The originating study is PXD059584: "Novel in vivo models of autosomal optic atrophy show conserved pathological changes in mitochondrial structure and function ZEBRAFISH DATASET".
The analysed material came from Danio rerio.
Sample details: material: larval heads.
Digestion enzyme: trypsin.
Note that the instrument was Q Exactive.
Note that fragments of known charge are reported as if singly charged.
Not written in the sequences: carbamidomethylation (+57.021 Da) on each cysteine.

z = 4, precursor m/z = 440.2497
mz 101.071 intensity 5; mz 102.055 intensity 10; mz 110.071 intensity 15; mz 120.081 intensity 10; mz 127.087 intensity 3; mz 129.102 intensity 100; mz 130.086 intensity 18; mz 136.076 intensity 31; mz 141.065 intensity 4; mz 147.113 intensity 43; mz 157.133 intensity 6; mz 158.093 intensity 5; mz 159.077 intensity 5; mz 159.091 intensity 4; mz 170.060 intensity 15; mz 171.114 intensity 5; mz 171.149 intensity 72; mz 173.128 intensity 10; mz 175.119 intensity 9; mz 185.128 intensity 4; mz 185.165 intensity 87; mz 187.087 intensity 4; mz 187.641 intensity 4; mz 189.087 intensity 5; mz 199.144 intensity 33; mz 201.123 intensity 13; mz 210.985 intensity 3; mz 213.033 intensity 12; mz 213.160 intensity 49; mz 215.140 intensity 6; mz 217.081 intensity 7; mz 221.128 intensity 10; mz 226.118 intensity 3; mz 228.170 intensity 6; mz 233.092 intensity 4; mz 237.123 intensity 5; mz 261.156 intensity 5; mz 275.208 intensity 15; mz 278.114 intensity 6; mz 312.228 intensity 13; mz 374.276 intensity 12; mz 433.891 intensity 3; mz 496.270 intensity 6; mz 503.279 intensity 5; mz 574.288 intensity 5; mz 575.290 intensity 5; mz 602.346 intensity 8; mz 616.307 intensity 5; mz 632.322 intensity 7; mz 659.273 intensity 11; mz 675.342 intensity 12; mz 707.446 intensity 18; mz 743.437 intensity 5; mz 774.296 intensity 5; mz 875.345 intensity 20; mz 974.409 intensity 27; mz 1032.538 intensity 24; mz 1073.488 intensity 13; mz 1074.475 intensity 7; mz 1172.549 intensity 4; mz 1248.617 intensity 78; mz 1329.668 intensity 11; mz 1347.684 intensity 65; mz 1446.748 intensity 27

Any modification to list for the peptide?
No modification to report.

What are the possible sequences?
VLVVVTDGRSQDDVKK
Match probability: 99%
Competing matches: none close

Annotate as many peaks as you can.
147.113 (y1), 275.208 (y2), 374.276 (y3), 187.641 (y3^2+), 1032.538 (y9), 574.288 (y10^2+), 1248.617 (y11), 1347.684 (y12), 1446.748 (y13), 213.160 (b2), 312.228 (b3), 129.102 (y1-H2O), 130.086 (y1-NH3), 1329.668 (y12-H2O), 185.165 (a2), 171.149 (int VV-CO), 173.128 (int VT-CO), 189.087 (int TD-CO), 199.144 (int VV), 201.123 (int VT), 217.081 (int TD), 228.170 (int VK), 101.071 (Q immonium)

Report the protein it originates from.
Collagen alpha-1(XII) chain (col12a1a, A0AB32TBL0), residues 2429 to 2444.

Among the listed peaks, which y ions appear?
y1, y2, y3, y9, y10, y11, y12 and y13.